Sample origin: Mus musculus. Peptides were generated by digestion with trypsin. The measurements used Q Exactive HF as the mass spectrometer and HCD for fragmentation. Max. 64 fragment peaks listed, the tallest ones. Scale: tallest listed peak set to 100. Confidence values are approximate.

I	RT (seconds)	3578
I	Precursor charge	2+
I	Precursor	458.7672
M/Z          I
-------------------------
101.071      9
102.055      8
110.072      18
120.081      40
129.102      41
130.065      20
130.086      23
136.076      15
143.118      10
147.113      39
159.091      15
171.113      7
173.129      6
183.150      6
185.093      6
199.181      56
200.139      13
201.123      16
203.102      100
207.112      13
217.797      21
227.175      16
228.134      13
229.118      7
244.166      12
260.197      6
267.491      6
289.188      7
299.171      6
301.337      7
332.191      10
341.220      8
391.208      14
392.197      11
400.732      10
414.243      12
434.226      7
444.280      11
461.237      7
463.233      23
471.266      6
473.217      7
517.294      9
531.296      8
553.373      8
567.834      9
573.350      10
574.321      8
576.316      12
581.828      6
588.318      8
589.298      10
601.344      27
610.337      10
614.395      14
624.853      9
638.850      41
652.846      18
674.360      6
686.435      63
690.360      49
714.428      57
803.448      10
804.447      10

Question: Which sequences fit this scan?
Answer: LLNIACAAK
Match confidence: firm

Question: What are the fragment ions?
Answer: 129.10 (y1-H2O) | 130.09 (y1-NH3) | 147.11 (y1) | 199.18 (a2) | 200.14 (y2-H2O) | 201.12 (y2-NH3) | 227.18 (b2) | 289.19 (y3) | 299.17 (internal NIA) | 341.22 (b3) | 392.20 (y4) | 463.23 (y5) | 576.32 (y6) | 610.34 (b6-H2O) | 690.36 (y7) | 803.45 (y8) | 804.45 (y8 isotope)

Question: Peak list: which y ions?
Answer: y1, y3, y4, y5, y6, y7 and y8.